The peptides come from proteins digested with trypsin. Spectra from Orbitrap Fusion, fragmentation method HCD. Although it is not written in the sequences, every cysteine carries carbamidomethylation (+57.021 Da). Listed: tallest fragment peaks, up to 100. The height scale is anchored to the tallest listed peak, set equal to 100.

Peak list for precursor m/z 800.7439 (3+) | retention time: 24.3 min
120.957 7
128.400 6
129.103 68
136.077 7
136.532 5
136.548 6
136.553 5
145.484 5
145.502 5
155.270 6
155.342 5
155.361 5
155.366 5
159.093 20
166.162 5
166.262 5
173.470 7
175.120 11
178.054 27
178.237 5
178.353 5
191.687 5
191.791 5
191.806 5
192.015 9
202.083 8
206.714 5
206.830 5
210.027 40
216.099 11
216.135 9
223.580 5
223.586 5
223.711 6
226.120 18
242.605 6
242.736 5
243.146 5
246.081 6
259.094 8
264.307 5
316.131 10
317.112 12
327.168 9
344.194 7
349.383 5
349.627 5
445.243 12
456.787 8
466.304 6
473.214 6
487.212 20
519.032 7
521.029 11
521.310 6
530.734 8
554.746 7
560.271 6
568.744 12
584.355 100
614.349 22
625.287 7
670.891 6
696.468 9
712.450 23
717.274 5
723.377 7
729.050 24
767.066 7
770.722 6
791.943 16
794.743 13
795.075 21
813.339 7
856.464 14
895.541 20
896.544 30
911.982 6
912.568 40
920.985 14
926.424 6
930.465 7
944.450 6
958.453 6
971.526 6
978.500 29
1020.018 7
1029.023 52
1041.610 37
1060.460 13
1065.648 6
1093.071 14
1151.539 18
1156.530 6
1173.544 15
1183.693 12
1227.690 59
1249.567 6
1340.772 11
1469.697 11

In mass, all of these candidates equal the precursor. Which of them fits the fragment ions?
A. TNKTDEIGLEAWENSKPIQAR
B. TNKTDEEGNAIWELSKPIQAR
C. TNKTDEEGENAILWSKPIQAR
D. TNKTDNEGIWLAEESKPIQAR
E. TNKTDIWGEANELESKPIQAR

B.

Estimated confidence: 0.99
Peak annotations:
159.093 → imm. W
175.120 → y1
216.099 → b2
216.135 → internal-SK
243.146 → internal-NK
259.094 → internal-EE
316.131 → internal-WE
327.168 → b3-NH3
344.194 → b3
445.243 → b4
456.787 → y8++
521.310 → y9++
530.734 → b10++
560.271 → b5
584.355 → y5
614.349 → y10++
670.891 → y11++
712.450 → y6
729.050 → y19+++
767.066 → y20+++
791.943 → y14++
794.743 → p-H2O+++
795.075 → p-NH3+++
856.464 → y15++
895.541 → y8-NH3
911.982 → y16-H2O++
912.568 → y8
920.985 → y16++
978.500 → y17++
1020.018 → y18-H2O++
1029.023 → y18++
1041.610 → y9
1060.460 → b10
1093.071 → y19++
1173.544 → b11
1227.690 → y10
1340.772 → y11